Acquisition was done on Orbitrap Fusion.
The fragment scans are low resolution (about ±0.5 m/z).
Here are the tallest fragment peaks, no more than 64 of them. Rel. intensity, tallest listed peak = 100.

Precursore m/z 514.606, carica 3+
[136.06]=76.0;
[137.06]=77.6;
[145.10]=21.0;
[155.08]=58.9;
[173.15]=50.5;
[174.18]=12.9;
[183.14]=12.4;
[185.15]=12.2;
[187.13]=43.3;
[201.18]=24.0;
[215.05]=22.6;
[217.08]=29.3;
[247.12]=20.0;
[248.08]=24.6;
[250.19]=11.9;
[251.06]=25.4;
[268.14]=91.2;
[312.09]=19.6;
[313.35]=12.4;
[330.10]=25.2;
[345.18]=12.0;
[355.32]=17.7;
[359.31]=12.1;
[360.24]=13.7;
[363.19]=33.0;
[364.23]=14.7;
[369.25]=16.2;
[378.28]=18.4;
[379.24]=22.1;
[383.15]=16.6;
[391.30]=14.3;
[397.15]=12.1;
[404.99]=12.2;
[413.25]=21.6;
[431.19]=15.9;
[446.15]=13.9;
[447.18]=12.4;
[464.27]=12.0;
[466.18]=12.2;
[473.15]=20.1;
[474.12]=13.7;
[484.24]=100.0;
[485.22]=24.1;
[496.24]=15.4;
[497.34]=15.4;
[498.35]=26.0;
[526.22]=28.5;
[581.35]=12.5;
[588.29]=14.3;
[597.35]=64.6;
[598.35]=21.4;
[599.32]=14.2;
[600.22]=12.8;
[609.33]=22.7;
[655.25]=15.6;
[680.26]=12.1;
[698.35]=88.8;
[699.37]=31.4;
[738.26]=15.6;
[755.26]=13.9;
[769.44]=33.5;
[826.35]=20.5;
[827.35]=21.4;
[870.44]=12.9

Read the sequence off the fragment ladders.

The precursor at m/z 514.606, charge 3+, has a neutral mass of 1540.796 Da.

y series, read from the C-terminus, starting from water plus a proton (19.018):
y 155.08: +136.06 = a gap, left open
y 268.14: +113.06 = L/I
y 397.15: +129.01 = E
y 484.24: +87.09 = S
y 597.35: +113.11 = L/I
y 698.35: +101.00 = T
y 769.44: +71.09 = A
y 870.44: +101.00 = T
Mass difference, last y ion to MH+: 671.36 = a gap, left open

Reading, N- to C-terminus: [671.36]TATLSEL[136.06] (unresolved stretches are given as masses). L = Leu or Ile.

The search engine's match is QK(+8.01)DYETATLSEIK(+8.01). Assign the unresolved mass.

QK(+8.01)DYE weighs 671.301, for the gap of 671.36.
K(+8.01) weighs 136.109, for the gap of 136.06.
Whole peptide: calculated 1540.796 Da, measured 1540.796.

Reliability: 0.99
Peak annotations:
- 155.08: y(1) +K(+8.01)
- 268.14: y(2) +I
- 397.15: y(3) +E
- 484.24: y(4) +S
- 597.35: y(5) +L
- 698.35: y(6) +T
- 769.44: y(7) +A
- 870.44: y(8) +T
- 473.15: b(8)²⁺
- 137.06: y(1)-H2O
- 250.19: y(2)-H2O
- 379.24: y(3)-H2O
- 247.12: b(2)-H2O
- 248.08: b(2)-NH3
- 363.19: b(3)-NH3
- 526.22: b(4)-NH3
- 655.25: b(5)-NH3
- 378.28: b(6)-H2O²⁺
- 826.35: b(7)-H2O
- 136.06: imm. Y
- 485.22: y(4) M+1
- 598.35: y(5) M+1
- 699.37: y(6) M+1